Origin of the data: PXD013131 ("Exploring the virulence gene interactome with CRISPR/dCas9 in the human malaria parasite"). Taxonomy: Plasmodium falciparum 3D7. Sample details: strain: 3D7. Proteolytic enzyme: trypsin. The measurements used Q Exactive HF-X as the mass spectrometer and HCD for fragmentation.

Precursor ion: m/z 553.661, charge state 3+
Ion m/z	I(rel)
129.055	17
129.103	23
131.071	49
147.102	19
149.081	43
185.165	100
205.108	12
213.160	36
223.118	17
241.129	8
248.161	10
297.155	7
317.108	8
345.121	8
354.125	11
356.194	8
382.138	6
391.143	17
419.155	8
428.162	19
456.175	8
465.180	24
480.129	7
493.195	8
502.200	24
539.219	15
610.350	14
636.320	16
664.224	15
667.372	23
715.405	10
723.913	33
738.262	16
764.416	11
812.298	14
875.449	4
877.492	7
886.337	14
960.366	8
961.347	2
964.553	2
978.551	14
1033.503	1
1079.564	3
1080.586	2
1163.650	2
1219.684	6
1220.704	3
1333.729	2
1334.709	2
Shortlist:
1. LVINGK[Propionyl]TLKGETTTK | fairly confident
Elemental formula: C73H131N19O24; Share of listed intensity explained: 43%; Backbone bonds with an ion: 8 of 14; Source protein: Immunoglobulin G-binding protein G (spg, P06654); Position in protein: 301-315; Species: Streptococcus sp.; Precursor neutral mass: 1657.961 Da; Order not shown by the fragments: L1-V2, G5-K6, G10-T13, T14-K15
Annotated peaks: y1-H2O at 129.103, a2 at 185.165, b2 at 213.160, y2 at 248.161, int(NGK[Propionyl]) at 356.194, y11++ at 610.350, y6 at 636.320, y12++ at 667.372, y13-NH3++ at 715.405, y13++ at 723.913, y7 at 764.416, y8 at 877.492, y9 at 978.551, y11 at 1219.684, y12 at 1333.729